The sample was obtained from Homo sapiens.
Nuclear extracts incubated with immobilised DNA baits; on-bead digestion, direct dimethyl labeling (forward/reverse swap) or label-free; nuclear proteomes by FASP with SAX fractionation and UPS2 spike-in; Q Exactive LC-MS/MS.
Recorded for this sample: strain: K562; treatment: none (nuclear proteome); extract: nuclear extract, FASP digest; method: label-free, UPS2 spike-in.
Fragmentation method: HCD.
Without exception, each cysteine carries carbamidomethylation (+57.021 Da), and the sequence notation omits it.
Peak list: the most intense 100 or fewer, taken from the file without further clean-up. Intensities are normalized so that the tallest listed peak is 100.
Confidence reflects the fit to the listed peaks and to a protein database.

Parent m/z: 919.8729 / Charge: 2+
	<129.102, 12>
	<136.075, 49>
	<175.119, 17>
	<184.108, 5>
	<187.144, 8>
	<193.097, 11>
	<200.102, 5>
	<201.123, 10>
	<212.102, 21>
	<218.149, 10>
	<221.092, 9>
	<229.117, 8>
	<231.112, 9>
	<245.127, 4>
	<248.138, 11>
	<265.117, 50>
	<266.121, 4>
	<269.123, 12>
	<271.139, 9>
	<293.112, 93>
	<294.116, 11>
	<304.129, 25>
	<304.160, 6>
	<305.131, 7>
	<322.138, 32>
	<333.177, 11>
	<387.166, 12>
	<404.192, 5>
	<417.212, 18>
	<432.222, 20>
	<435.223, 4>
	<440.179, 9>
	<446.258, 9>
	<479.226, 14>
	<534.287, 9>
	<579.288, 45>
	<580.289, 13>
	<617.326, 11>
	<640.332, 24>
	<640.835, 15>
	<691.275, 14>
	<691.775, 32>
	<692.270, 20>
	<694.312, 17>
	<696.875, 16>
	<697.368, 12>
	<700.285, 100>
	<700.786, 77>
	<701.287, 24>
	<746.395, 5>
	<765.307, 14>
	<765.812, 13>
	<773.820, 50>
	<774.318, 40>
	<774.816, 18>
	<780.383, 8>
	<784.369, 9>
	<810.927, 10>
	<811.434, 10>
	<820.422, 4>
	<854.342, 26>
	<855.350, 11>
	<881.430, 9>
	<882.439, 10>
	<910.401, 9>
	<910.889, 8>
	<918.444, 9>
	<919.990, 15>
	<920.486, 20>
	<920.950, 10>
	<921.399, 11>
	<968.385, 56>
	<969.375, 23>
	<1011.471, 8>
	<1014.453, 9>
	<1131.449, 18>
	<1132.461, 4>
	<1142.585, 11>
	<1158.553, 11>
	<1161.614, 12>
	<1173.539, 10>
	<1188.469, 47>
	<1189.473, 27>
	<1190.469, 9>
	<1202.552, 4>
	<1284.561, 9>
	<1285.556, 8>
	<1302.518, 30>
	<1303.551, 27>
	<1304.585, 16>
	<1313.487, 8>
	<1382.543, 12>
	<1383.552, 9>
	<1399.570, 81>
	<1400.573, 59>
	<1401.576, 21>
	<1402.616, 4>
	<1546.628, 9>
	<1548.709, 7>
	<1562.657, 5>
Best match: YEFPNGYNCDFGAER (prob. 0.99)
Modified residues: only the fixed ones
Elemental formula: C81H107N21O27S
Share of listed intensity explained: 66%
Bond coverage: 12 of 14
Protein: Actin-like protein 6A (ACTL6A, O96019)
Organism: Homo sapiens
Neutral mass: 1837.731 Da
Fragment assignments: 175.12: y1, 304.16: y2, 432.22: y4, 579.29: y5, 694.31: y6, 854.34: y7, 968.39: y8, 1131.45: y9, 1188.47: y10, 1302.52: y11, 1399.57: y12, 700.29: y12²⁺, 1546.63: y13, 773.82: y13²⁺, 293.11: b2, 440.18: b3, 1382.54: y12-NH3, 691.78: y12-NH3²⁺, 765.31: y13-NH3²⁺, 691.28: b6-NH3, 265.12: a2, 184.11: int PN-CO, 193.10: int GY-CO, 212.10: int PN, 221.09: int GY, 245.13: int FP, 269.12: int PNG, 136.08: imm(Y), 266.12: a2 13C, 294.12: b2 13C, 580.29: y5 13C, 692.27: y12-NH3²⁺ 13C, 700.79: y12²⁺ 13C, 701.29: y12²⁺ 13C2, 765.81: y13-NH3²⁺ 13C, 774.32: y13²⁺ 13C, 774.82: y13²⁺ 13C2, 855.35: y7 13C, 1132.46: y9 13C, 1189.47: y10 13C, 1190.47: y10 13C2, 1383.55: y12-NH3 13C, 1400.57: y12 13C, 1401.58: y12 13C2